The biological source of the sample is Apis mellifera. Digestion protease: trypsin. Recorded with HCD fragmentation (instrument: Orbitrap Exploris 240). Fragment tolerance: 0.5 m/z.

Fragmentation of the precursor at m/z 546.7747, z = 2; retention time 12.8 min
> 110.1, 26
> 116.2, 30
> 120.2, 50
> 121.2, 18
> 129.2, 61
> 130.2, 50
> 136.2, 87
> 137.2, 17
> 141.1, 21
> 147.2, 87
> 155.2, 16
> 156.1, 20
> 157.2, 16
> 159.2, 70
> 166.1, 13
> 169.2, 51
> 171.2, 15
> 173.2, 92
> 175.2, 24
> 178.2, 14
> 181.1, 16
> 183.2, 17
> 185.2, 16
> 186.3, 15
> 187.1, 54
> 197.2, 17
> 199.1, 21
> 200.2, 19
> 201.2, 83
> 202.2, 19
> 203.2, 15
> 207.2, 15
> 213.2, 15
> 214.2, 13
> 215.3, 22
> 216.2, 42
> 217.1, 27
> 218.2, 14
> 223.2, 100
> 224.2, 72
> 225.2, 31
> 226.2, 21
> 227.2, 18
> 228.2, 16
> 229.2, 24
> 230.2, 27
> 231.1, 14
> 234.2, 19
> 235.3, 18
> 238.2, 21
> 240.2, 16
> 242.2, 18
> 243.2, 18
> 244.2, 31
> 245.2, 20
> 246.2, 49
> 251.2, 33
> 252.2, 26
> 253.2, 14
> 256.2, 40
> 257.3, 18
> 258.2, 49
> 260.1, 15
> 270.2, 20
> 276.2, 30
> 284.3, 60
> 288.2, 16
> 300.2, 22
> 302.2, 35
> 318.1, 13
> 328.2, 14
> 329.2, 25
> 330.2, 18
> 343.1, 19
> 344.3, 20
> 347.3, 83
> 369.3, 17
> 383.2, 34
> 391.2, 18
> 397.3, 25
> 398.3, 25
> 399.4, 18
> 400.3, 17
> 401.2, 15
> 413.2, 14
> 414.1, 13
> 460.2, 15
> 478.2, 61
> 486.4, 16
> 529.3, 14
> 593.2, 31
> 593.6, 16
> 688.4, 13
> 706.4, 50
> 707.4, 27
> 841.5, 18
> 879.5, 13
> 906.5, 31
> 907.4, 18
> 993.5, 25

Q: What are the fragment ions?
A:
147.2	y1
276.2	y2
391.2	y3
478.2	y4
593.2	y5
706.4	y6
906.5	y8
993.5	y9
187.1	b2
460.2	y4-H2O
688.4	y6-H2O
169.2	b2-H2O
256.2	b3-H2O
369.3	b4-H2O
159.2	a2
246.2	a3
707.4	y6+i
907.4	y8+i

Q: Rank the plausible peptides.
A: VSSLLDSDEK - 99%

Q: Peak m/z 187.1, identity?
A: The signal at m/z 187.1 is annotated b2: the first 2 residues (VS), charge 1+.

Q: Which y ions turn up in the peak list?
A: y1, y2, y3, y4, y5, y6, y8 and y9.

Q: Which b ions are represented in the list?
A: b2.